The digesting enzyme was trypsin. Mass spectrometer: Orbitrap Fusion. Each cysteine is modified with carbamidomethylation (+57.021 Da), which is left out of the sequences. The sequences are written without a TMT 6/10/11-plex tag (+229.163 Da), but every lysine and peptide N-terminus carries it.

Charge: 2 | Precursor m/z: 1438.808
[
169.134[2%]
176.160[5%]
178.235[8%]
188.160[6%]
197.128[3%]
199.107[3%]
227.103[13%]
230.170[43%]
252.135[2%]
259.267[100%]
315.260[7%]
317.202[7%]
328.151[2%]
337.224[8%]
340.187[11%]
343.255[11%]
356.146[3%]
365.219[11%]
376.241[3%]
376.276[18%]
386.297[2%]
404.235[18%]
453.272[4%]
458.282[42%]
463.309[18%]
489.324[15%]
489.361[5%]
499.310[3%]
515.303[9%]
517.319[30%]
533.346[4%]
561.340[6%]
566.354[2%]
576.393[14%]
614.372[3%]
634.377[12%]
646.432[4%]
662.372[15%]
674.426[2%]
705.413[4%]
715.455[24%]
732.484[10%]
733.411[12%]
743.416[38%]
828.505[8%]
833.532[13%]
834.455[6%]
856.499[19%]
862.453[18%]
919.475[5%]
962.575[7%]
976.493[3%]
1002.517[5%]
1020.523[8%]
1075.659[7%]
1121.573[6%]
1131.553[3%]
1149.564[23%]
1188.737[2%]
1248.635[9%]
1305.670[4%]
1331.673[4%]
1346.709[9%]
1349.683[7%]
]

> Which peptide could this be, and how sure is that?
LN[+0.9840]GFAEGTEVTPELLLETGVISK - 0.99

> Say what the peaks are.
mz,ion
230.170,cleaved tag
458.282,b2
715.455,y5-NH3
1149.564,b9
862.453,b6
463.309,y2
376.276,y1
662.372,b4
576.393,y3
833.532,y6
227.103,PE internal
733.411,b5
634.377,a4
340.187,PEL internal
343.255,b1
732.484,y5
1248.635,b10
515.303,b3
1020.523,b8
315.260,a1
1349.683,b11
1075.659,y8
962.575,y7
1121.573,a9
834.455,a6
1002.517,b8-H2O
919.475,b7
705.413,a5
1331.673,b11-H2O
453.272,PELL internal
1131.553,b9-H2O
199.107,TP internal
1188.737,y9
566.354,PELLL internal
328.151,TPE internal

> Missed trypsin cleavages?
None were missed.